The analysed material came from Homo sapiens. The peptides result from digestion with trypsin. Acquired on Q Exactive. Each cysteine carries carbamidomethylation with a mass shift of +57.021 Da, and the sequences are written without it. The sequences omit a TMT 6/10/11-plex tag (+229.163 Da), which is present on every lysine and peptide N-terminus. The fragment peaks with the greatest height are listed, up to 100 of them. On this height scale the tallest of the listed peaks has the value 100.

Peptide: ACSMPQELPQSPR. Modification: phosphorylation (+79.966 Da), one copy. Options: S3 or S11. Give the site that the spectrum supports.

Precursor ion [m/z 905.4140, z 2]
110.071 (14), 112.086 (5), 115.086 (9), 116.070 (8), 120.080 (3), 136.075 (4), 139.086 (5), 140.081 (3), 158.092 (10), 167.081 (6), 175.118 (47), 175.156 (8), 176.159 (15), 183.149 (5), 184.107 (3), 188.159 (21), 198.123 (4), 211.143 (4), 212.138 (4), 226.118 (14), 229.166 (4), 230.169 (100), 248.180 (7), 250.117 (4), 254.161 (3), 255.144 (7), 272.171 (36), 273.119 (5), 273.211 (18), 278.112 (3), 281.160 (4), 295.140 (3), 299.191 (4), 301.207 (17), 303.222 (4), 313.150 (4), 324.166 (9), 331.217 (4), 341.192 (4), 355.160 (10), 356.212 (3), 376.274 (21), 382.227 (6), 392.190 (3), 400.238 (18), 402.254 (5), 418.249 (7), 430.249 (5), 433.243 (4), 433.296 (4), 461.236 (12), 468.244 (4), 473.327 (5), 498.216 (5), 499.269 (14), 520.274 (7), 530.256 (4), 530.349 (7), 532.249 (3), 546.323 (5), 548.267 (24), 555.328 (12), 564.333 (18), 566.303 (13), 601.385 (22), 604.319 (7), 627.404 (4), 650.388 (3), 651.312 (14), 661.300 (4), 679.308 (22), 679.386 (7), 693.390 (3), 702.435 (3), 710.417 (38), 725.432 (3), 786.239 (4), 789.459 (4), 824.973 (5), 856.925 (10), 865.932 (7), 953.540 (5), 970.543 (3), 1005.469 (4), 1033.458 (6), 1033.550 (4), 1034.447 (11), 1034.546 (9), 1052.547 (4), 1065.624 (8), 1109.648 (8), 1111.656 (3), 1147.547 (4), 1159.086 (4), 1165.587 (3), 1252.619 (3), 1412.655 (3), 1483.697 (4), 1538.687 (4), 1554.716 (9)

The modification is on S11: ACSMPQELPQS[Phospho]PR. b3 at 548.267, b4 at 679.308 and b7 at 1033.458: consistent with S11, not with S3.

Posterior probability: 0.99
Peak labels:
| m/z | ion |
|---|---|
| 175.118 | y1 |
| 272.171 | y2 |
| 301.207 | b1 |
| 461.236 | b2 |
| 548.267 | b3 |
| 679.308 | b4 |
| 1033.458 | b7 |
| 158.092 | y1-NH3 |
| 254.161 | y2-H2O |
| 255.144 | y2-NH3 |
| 341.192 | y3-H3PO4 |
| 566.303 | y5-H3PO4 |
| 679.386 | y6-H3PO4 |
| 530.256 | b3-H2O |
| 661.300 | b4-H2O |
| 273.211 | a1 |
| 433.243 | a2 |
| 520.274 | a3 |
| 651.312 | a4 |
| 1005.469 | a7 |
| 355.160 | int PQE |
| 468.244 | int PQEL |
| 112.086 | imm(R-NH3) |
| 230.169 | intact tag |